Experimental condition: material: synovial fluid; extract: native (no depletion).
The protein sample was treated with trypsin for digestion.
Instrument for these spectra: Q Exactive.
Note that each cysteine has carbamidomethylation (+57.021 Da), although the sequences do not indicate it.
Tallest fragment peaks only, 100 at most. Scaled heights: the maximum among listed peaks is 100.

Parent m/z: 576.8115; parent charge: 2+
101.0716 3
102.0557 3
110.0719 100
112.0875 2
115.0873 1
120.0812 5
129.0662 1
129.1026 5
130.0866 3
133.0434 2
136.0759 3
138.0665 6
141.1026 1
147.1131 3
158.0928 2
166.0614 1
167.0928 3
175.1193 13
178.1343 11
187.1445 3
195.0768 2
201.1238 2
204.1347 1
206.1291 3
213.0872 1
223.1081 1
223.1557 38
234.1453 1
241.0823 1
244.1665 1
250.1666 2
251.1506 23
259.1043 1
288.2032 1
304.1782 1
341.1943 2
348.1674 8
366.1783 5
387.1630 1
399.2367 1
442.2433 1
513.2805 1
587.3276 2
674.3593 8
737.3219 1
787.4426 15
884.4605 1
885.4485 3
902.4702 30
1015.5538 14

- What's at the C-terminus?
  That is arginine (R).

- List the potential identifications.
  HLDLSGNQLR
Match probability: 0.99

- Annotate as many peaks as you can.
  imm(H) 110.07; a2 223.16; y8 902.47; b2 251.15; y7 787.44; y9 1015.55; y1 175.12; y6 674.36; b3-H2O 348.17; b3 366.18; imm(Q) 101.07; y8-NH3 885.45; y1-NH3 158.09; y5 587.33; imm(R-NH3) 112.09; internal LS 201.12; internal SGN 259.10; y8-H2O 884.46; y4-NH3 513.28; y2 288.20; y3-NH3 399.24; internal SGNQ 387.16

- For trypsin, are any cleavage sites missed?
  The peptide contains none.

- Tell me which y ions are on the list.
  y1, y2, y5, y6, y7, y8 and y9.